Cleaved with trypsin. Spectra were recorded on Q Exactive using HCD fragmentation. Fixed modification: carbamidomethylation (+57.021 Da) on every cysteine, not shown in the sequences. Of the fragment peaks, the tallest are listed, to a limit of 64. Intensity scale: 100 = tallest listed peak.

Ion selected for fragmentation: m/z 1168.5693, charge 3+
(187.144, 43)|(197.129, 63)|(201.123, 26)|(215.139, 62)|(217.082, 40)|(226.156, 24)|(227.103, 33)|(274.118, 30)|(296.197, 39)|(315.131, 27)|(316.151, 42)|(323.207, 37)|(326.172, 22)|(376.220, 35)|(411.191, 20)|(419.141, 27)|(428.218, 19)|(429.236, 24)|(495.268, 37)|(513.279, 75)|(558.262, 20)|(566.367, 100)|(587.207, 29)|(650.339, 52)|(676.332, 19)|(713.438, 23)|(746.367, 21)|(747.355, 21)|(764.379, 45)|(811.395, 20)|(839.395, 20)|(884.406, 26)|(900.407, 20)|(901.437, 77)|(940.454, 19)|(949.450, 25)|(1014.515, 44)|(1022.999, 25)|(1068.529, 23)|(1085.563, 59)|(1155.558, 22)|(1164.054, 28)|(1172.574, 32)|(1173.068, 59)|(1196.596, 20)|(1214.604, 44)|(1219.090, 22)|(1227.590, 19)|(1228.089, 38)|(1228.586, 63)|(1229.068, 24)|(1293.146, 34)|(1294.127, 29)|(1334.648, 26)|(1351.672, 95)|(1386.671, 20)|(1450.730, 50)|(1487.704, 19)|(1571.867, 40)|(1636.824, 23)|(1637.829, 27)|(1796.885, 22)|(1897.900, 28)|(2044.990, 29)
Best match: LTVDTDSWLQGEIFTCSVVHEALHNHHTQK picked at isotope +1
ID confidence: favoured
Next best: LTVDTDSWLQ(deam)GEIFTCSVVHEALHNHHTQK (outside chance)
Fragment matches for the first candidate: y11 1351.67; y7 901.44; y4 513.28; b2-H2O 197.13; y21-NH3²⁺ M+1 1228.59; b2 215.14; y20²⁺ M+1 1173.07; y9 1085.56; y5 650.34; y12 1450.73; y6 764.38; y8 1014.52; y10 1214.60; a2 187.14; int TVD 316.15; int DT 217.08; b3-H2O 296.20; y21-NH3²⁺ 1228.09; y4-H2O 495.27; y3 376.22; y22²⁺ 1293.15; y20²⁺ 1172.57; int SW 274.12; y17 2044.99; y16 1897.90; y20-NH3²⁺ 1164.05; int QGE 315.13; int DTDS 419.14; y14 M+1 1637.83; y11-NH3 1334.65; y7-NH3 884.41; int TV 201.12; y16²⁺ 949.45; y17²⁺ 1023.00; b4 429.24; y9-NH3 1068.53; y14 1636.82; y15 1796.89; y6-NH3 747.36; y6-H2O 746.37; b8-H2O 900.41; y10-H2O 1196.60; y21-H2O²⁺ 1227.59; y16-H2O²⁺ 940.45; y11²⁺ 676.33